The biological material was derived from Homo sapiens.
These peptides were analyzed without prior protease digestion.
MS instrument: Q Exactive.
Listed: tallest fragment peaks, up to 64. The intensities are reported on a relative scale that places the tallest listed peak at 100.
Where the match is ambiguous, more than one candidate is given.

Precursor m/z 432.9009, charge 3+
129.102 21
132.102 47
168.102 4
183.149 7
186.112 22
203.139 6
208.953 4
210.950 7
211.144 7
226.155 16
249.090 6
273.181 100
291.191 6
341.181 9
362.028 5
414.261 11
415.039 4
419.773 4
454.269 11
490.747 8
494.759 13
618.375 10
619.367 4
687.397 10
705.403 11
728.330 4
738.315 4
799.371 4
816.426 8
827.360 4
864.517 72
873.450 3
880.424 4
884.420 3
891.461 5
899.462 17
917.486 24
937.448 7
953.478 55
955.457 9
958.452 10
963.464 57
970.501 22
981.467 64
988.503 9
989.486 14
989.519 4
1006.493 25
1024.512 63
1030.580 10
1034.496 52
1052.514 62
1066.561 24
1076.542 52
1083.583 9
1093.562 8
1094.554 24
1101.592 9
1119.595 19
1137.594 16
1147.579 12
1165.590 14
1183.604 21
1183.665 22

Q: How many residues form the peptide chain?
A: Residue count: 11.

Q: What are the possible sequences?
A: IPKDYKTM(+15.99)TAL
How sure: 99%

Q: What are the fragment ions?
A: 132.102 y1, 183.149 a2, 203.139 y2, 211.144 b2, 454.269 b4, 958.452 y8, 1066.561 a9, 1076.542 b9-H2O, 1094.554 b9, 1101.592 b10-CH4SO, 1137.594 a10, 1147.579 b10-H2O, 1165.590 b10, 1183.604 y10

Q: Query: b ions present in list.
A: b2, b4, b9 and b10.

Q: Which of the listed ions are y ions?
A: y1, y2, y8 and y10.

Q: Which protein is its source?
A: cAMP-dependent protein kinase type I-beta regulatory subunit (PRKAR1B, P31321), residues 118 to 128.